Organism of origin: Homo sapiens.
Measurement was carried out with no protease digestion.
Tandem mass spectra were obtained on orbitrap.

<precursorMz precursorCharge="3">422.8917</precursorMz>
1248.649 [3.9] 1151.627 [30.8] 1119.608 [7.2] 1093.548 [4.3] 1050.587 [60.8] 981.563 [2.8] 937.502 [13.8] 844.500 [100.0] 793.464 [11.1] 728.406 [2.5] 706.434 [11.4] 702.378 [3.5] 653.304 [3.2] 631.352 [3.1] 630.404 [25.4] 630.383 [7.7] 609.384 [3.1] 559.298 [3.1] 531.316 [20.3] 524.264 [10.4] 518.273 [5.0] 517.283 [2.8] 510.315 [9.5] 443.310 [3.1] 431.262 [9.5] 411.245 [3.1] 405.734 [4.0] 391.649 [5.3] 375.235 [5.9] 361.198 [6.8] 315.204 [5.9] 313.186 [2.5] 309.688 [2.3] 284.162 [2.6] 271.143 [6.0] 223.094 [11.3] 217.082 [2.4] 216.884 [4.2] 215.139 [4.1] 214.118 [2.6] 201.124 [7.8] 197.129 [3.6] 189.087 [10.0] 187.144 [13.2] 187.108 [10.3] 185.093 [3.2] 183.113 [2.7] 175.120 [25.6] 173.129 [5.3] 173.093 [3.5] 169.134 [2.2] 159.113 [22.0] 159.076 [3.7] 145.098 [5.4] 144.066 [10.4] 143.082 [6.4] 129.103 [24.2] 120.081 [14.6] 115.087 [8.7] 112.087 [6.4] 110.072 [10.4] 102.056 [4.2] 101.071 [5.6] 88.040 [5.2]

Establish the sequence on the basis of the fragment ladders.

At charge 3+, a precursor m/z of 422.8917 gives a neutral mass of 1265.653 Da.

y series, read from the C-terminus, beginning at water plus a proton (19.018):
y1 175.120: +156.102 = R
y2 361.198: +186.078 = W
y3 524.264: +163.066 = Y
y4 653.304: +129.040 = E
y6 937.502: +284.198 = possibly K + R
y7 1050.587: +113.085 = L/I
y8 1151.627: +101.040 = T
MH+ exceeds the last y ion by 115.03, corresponding to D

Together the steps give DTL[284.198 Da]EYWR, with each open stretch written as its mass. L = Leu or Ile.

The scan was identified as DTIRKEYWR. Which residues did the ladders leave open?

RK weighs 284.196, for the gap of 284.198.
Peptide mass: 1265.652 Da (calculated).

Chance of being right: 0.99
What each peak is:
  88.040 a1+
  102.056 imm. E
  112.087 imm. R-NH3
  175.120 y1+
  189.087 a2+
  217.082 b2+
  361.198 y2+
  517.283 y7-NH3++
  524.264 y3+
  653.304 y4+
  937.502 y6+
  1050.587 y7+
  1151.627 y8+